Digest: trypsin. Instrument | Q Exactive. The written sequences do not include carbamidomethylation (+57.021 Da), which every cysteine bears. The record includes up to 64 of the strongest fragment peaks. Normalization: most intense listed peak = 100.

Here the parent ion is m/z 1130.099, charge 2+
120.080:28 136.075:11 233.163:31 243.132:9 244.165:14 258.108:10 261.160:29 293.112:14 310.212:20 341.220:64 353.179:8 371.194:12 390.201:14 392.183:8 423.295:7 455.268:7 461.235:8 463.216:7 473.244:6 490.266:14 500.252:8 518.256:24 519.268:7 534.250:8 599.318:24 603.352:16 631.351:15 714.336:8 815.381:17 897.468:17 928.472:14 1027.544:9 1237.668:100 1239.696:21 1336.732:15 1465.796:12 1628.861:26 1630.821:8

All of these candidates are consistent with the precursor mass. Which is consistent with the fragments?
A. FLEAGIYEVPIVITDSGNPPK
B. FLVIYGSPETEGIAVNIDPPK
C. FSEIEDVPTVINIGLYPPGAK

Chosen: A (FLEAGIYEVPIVITDSGNPPK). The b and y ions that match come to 17 for A, 3 for B and 0 for C.

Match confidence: very high, 99%
Ion assignments:
* 244.165 = y2
* 341.220 = y3
* 455.268 = y4
* 599.318 = y6
* 714.336 = y7
* 815.381 = y8
* 928.472 = y9
* 1027.544 = y10
* 1237.668 = y12
* 1336.732 = y13
* 1465.796 = y14
* 1628.861 = y15
* 261.160 = b2
* 390.201 = b3
* 461.235 = b4
* 518.256 = b5
* 631.351 = b6
* 500.252 = b5-H2O
* 233.163 = a2
* 490.266 = a5
* 603.352 = a6
* 243.132 = LE internal
* 258.108 = EAG internal
* 293.112 = YE internal
* 310.212 = VPI internal
* 371.194 = LEAG internal
* 392.183 = YEV internal
* 423.295 = PIVI internal
* 463.216 = GIYE internal
* 120.080 = F immonium
* 136.075 = Y immonium